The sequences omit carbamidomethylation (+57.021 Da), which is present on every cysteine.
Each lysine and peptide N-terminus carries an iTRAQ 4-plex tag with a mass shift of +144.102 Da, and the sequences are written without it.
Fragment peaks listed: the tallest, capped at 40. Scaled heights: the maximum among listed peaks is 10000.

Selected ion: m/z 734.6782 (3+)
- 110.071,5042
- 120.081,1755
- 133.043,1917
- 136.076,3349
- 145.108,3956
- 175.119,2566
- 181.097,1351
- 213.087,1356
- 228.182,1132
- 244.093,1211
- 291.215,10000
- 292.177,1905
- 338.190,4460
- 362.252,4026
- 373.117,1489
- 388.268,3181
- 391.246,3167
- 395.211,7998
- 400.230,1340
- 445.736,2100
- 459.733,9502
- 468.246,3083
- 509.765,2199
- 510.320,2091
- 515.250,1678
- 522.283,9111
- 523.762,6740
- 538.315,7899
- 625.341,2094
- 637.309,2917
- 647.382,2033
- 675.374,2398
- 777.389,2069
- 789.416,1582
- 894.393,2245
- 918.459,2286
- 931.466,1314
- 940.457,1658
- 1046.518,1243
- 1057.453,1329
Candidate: FVFHNEQVYCPDCAK
Est. probability: 0.90
PTMs: only the fixed ones; Chemical formula: C93[13C]6H144N24[15N]2O27S2; Theoretical neutral mass: 2201.0278 Da; Mass error: -6.8 ppm; Backbone bonds with an ion: 13 of 14; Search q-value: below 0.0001; Residues the ladder does not order: C10-P11
Ion assignments: 110.07 = imm(H); 120.08 = imm(F); 133.04 = imm(C(cam)); 136.08 = imm(Y); 145.11 = intact tag; 213.09 = internal-PD; 244.09 = internal-NE; 291.22 = y1+; 292.18 = b1+; 338.19 = b4++; 362.25 = y2+; 373.12 = internal-CPD; 391.25 = b2+; 395.21 = b5++; 459.73 = b6++; 510.32 = a3+; 515.25 = b7-NH3++; 522.28 = y3+; 523.76 = b7++; 538.32 = b3+; 637.31 = y4+; 647.38 = a4+; 675.37 = b4+; 789.42 = b5+; 894.39 = y6+; 918.46 = b6+; 1046.52 = b7+; 1057.45 = y7+

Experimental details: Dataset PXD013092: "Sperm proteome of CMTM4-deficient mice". Sample species: Mus musculus. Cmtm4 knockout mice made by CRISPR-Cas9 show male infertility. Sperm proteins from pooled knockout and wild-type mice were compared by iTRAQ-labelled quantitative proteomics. Recorded for this sample: material: sperm; itraq mix: Cmtm4 knockout and wild type. Proteolysis: trypsin. Acquisition was done on Q Exactive.